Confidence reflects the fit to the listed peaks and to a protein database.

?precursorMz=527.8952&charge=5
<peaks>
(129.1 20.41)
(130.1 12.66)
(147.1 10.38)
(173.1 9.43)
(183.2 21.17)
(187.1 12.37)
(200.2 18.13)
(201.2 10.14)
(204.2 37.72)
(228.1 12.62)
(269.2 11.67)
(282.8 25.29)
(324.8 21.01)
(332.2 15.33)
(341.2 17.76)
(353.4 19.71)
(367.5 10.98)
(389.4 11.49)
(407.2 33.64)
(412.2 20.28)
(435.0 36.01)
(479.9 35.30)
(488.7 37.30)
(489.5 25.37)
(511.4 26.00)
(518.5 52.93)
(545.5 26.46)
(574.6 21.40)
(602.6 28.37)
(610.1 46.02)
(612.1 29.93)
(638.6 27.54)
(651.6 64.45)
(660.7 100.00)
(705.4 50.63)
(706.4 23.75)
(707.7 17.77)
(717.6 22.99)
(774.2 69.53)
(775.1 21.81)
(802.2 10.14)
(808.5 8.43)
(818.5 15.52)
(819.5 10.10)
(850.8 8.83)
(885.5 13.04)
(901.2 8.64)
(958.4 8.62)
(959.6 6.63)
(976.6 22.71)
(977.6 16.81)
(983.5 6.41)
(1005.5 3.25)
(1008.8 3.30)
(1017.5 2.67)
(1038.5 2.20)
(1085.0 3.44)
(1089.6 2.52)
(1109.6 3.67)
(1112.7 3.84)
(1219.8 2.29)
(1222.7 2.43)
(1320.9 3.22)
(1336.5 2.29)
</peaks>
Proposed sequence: PLSHEVISRQATINIGTIGHVAHGK (99%)
Molecular formula: C115H191N37O34; Explained intensity: 64%; Bonds covered: 16 of 24; Precursor neutral mass: 2634.440 Da; Specificity: one end was not made by the enzyme
Peak assignments: 147.1 (y1 +K); 204.2 (y2 +G); 341.2 (y3 +H); 412.2 (y4 +A); 511.4 (y5 +V); 324.8 (y6++ +H); 705.4 (y7 +G); 353.4 (y7++); 818.5 (y8 +I); 976.6 (y10 +GT); 488.7 (y10++); 1089.6 (y11 +I); 545.5 (y11++); 602.6 (y12++ +N); 282.8 (b5++); 332.2 (b6++ +V); 574.6 (b10++); 610.1 (b11++ +A); 660.7 (b12++ +T); 774.2 (b14++ +IN); 1112.7 (b21++); 129.1 (y1-H2O); 187.1 (y2-NH3); 651.6 (b12-H2O++); 183.2 (a2); 407.2 (a4 or b11+++); 706.4 (y7 13C); 819.5 (y8 13C); 977.6 (y10 13C)

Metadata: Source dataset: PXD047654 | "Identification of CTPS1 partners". The biological source of the sample is Homo sapiens. GFP-Trap agarose pull-down from NP-40 lysates, on-bead trypsin/LysC digestion, C18 StageTip desalting; nanoLC C18 (50 cm) 100 min gradient, Orbitrap Fusion, HCD with ion trap MS2, Sequest HT search. The sample: strain: HEK293T; material: cells; extract: GFP-Trap immunoprecipitate, on-bead tryptic digest. Enzyme used for proteolysis: trypsin. The spectra come from Orbitrap Fusion, and fragmentation was by HCD. Expect fragment mass errors of up to 0.5 m/z.